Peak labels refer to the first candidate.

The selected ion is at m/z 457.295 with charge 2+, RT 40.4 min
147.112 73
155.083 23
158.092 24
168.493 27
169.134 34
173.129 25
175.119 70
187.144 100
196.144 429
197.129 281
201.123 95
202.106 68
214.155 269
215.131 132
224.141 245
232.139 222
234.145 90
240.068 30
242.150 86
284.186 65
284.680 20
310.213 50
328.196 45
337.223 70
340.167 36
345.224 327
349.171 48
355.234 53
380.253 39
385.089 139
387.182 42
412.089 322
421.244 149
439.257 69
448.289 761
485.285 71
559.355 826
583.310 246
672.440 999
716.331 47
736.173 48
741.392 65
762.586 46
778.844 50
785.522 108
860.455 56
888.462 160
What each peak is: 175.119 [y1], 232.139 [y2], 345.224 [y3], 559.355 [y5], 672.440 [y6], 785.522 [y7], 242.150 [b2], 355.234 [b3], 158.092 [y1-NH3], 328.196 [y3-NH3], 224.141 [b2-H2O], 337.223 [b3-H2O], 439.257 [b4-NH3], 214.155 [a2], 448.289 [precursor-H2O++]
Proposed peptides:
1) QLLTLIGR, very strong
Modifications: none | Formula: C41H76N12O11 | Theoretical neutral mass: 912.5757 Da | Bond coverage: 6 of 7 | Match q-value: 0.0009 | Residues the ladder does not order: T4-L5

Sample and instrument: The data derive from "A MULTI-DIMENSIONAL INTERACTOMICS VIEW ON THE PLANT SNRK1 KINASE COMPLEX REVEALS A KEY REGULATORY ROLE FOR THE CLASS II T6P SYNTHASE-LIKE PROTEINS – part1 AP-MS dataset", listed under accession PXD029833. Sample organism: Arabidopsis thaliana. Digested with trypsin.